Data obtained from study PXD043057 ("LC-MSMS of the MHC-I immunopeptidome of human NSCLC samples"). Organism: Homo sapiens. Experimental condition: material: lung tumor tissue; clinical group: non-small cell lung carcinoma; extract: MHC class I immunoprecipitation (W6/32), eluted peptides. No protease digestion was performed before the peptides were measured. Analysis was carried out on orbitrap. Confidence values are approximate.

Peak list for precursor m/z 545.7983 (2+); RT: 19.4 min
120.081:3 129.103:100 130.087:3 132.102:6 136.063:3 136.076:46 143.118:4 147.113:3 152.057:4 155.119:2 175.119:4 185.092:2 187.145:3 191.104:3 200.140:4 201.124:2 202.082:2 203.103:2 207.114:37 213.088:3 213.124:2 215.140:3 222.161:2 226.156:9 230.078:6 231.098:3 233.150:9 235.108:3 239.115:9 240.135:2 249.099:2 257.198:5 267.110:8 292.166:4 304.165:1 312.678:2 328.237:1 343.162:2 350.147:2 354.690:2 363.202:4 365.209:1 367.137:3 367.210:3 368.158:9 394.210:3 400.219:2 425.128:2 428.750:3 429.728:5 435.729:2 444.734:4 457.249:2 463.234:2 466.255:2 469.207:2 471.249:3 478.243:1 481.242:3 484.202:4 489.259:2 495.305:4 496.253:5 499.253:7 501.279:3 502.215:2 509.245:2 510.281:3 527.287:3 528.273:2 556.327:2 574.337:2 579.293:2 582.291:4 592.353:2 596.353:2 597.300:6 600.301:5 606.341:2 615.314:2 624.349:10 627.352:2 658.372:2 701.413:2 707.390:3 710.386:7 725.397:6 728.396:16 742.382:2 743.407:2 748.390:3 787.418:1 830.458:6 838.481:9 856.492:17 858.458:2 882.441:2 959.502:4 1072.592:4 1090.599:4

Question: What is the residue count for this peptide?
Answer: Length: 9 residues.

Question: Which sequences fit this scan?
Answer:
1) AYKKTHETL, very high

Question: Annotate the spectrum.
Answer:
- y1, 132.102
- Y immonium, 136.076
- a2, 207.114
- y2-H2O, 215.140
- y2, 233.150
- b2, 235.108
- internal-THE-H2O, 350.147
- b3, 363.202
- b6 2+, 365.209
- internal-KTH, 367.210
- internal-THE, 368.158
- y7 2+, 428.750
- b7 2+, 429.728
- internal-THET, 469.207
- b8-H2O 2+, 471.249
- y4-H2O, 481.242
- internal-KKTH, 495.305
- internal-KTHE, 496.253
- y4, 499.253
- y8-H2O 2+, 501.279
- y8 2+, 510.281
- b5-H2O, 574.337
- y5-H2O, 582.291
- b5, 592.353
- y5, 600.301
- y6-H2O, 710.386
- y6, 728.396
- a7, 830.458
- y7-H2O, 838.481
- y7, 856.492
- b7, 858.458
- b8, 959.502
- prec, 1090.599

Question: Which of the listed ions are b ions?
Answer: b2, b3, b5, b6, b7 and b8.

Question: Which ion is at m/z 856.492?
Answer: The signal at m/z 856.492 corresponds to y7, namely the last 7 residues (KKTHETL), charge 1+.